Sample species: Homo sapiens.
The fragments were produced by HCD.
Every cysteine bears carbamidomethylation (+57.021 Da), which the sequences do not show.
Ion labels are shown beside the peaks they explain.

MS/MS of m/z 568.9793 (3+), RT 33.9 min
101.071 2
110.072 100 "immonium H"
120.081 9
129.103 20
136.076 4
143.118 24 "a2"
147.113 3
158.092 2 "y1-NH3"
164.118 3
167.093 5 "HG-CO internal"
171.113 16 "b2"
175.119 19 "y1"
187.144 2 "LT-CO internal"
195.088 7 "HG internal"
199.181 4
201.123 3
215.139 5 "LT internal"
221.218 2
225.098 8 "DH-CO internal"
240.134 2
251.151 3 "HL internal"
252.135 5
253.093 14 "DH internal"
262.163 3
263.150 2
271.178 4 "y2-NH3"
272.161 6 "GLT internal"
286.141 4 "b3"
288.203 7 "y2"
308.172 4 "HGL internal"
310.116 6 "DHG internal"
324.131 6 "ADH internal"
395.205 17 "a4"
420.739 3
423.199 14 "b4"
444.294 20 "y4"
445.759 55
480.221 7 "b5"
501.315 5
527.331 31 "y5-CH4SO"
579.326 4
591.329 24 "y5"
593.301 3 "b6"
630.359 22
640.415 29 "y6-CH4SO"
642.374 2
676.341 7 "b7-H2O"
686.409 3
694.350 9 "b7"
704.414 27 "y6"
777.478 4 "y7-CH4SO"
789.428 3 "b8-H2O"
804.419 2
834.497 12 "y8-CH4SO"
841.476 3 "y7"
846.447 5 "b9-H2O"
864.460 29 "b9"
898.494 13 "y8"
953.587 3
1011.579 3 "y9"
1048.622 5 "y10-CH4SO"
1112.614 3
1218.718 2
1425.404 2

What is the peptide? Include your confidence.
VADHGLTLGHLM[+15.9949]GVLR
Probability correct: 99%

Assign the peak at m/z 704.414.
Peak m/z 704.414 -> y6: the last 6 residues (LMGVLR), charge 1+.